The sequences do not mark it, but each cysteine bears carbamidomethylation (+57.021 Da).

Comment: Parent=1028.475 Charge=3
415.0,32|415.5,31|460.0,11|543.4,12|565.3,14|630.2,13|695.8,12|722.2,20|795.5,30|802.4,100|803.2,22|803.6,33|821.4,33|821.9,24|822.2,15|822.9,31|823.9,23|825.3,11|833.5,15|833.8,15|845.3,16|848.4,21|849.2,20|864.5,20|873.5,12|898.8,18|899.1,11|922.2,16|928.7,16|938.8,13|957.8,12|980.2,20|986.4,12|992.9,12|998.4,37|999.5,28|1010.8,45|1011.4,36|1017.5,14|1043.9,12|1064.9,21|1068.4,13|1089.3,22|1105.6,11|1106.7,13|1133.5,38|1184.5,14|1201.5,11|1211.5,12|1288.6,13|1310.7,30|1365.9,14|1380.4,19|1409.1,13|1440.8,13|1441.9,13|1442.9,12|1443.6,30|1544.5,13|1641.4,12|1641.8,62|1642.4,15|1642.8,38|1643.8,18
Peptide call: APNFAPEHM(+15.99)SIVQQQYNNPVPADDQTR, 0.90
Mods: oxidation on M9; Theoretical neutral mass: 3082.4203 Da; Backbone bonds with an ion: 8 of 26; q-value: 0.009; From protein: Uncharacterized protein (AB1Y20_014951, A0AB34JZ59)
Peak identities: 802.4 (y7), 998.4 (y9), 864.5 (b8), 1011.4 (b9), 1211.5 (b11), 1310.7 (b12), 848.4 (b15++), 986.4 (b17++), 1043.9 (b18++), 999.5 (y9 M+1)

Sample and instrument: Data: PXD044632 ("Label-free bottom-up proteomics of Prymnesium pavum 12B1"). Sampled organism(s): Prymnesium parvum. Lyophilized cells lysed in urea/SDS buffer, sonicated, reduced (DTT), alkylated (IAA), trypsin digested; nanoLC C18 (150 mm) 183-min gradient, Orbitrap Fusion positive mode, data-dependent HCD with ion-trap MS2. Sample details: strain: 12B1; material: lyophilized cell pellet; extract: tryptic peptides (urea/SDS lysate). Proteolysis: trypsin. Run on Orbitrap Fusion, fragmented with CID. Fragment m/z values are accurate only to about 0.5.